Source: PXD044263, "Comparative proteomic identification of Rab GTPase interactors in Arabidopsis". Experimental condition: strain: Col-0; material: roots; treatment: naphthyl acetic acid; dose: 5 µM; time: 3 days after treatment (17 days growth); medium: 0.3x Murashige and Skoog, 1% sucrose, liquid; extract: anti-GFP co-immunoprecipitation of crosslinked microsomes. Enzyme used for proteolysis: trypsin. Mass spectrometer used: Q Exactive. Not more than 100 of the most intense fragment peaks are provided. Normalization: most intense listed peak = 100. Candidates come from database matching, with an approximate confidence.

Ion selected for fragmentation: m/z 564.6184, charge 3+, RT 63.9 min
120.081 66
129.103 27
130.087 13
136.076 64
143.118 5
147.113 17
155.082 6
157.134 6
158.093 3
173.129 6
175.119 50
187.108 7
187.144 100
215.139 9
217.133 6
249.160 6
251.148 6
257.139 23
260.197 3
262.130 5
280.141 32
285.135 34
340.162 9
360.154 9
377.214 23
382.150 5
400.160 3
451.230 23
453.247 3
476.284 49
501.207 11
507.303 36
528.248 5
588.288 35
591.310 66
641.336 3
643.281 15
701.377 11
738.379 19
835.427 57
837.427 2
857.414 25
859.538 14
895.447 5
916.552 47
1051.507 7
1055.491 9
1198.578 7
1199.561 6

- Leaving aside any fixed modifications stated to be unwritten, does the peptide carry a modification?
  No, none.

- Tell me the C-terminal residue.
  Arginine, R.

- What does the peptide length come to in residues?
  Residues: 15.

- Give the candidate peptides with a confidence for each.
  #1 TIAAHFTDPFDVTTR - 99%

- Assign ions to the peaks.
    120.081 immonium F
  158.093 y1-NH3
  175.119 y1
  187.144 a2
  215.139 b2
  257.139 int(HF-CO)
  280.141 int(AAH)
  285.135 int(HF)
  360.154 int(DPF)
  377.214 y3
  476.284 y4
  501.207 int(HFTD)
  591.310 y5
  641.336 b6
  738.379 y6
  835.427 y7
  857.414 b8
  1051.507 y9
  1198.578 y10

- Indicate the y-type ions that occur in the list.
  y1, y3, y4, y5, y6, y7, y9 and y10.

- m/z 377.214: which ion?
  The signal at m/z 377.214 corresponds to y3, namely the last 3 residues (TTR), charge 1+.

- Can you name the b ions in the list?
  b2, b6 and b8.

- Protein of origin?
  Trafficking protein particle complex II-specific subunit 130 homolog (TRS130, F4K0C4), residues 980 to 994; the same sequence is also encoded elsewhere (other genes: 3).